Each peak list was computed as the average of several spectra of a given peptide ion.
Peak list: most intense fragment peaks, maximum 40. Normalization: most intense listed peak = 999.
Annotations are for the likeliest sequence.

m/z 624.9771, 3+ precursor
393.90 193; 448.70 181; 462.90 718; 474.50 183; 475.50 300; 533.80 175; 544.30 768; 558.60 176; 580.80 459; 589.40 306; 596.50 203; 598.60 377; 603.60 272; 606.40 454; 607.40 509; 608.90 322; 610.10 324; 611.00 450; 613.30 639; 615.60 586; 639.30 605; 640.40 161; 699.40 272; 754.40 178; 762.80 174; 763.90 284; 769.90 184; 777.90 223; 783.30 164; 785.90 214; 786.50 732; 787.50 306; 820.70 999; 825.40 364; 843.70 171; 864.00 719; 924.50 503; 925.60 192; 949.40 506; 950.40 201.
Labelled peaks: 639.30 y5, 786.50 y6, 393.90 y6++, 949.40 y7, 606.40 y9++, 825.40 b8, 924.50 b9, 462.90 b9++, 544.30 b10++, 699.40 b12++, 763.90 b13++, 820.70 b14++, 864.00 b15++, 640.40 y5 iso1, 787.50 y6 iso1, 925.60 b9 iso1, 950.40 y7 iso1
Suggested sequence: DAPHAGLYVYFYELSK
Estimated probability: 99%
Elemental formula: C90H125N19O25; Source protein: Mitochondrial glycine transporter (SPAC823.10c, Q9P6N6); Species: Schizosaccharomyces pombe; Order not fixed by the main ion series: D1-L7

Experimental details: This sample is of Schizosaccharomyces pombe origin. MS2 fragmentation method: CID. MS2 resolution: low (0.5 m/z tolerance).